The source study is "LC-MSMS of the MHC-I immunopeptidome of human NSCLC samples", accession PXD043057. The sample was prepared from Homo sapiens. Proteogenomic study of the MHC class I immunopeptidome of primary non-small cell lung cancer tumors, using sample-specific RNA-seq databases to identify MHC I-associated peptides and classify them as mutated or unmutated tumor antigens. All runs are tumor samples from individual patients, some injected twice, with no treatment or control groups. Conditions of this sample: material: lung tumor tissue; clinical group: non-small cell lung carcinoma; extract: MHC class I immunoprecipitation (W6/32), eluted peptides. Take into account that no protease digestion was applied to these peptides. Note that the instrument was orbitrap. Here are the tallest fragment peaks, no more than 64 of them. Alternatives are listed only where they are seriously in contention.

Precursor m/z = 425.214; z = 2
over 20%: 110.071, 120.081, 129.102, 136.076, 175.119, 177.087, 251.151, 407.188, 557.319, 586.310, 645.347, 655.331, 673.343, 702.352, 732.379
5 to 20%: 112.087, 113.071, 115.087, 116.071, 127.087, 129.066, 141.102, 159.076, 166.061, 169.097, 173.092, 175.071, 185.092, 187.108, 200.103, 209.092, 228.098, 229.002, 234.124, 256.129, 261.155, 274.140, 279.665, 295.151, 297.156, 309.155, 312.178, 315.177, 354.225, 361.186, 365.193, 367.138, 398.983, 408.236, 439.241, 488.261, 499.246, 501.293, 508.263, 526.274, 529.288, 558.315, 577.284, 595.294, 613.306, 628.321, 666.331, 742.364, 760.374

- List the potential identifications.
  FPRGAGSSA
Confidence: 99%
Could also be: nothing close

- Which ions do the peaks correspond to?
  177.087  y2
702.352  y8
529.288  b5
586.310  b6
673.343  b7
760.374  b8
159.076  y2-H2O
655.331  b7-H2O
742.364  b8-H2O
501.293  a5
558.315  a6
645.347  a7
732.379  a8
439.241  int. PRGAG
526.274  int. PRGAGS
112.087  immonium R-NH3
120.081  immonium F

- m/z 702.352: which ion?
  The signal at m/z 702.352 is annotated y8: the last 8 residues (PRGAGSSA), charge 1+.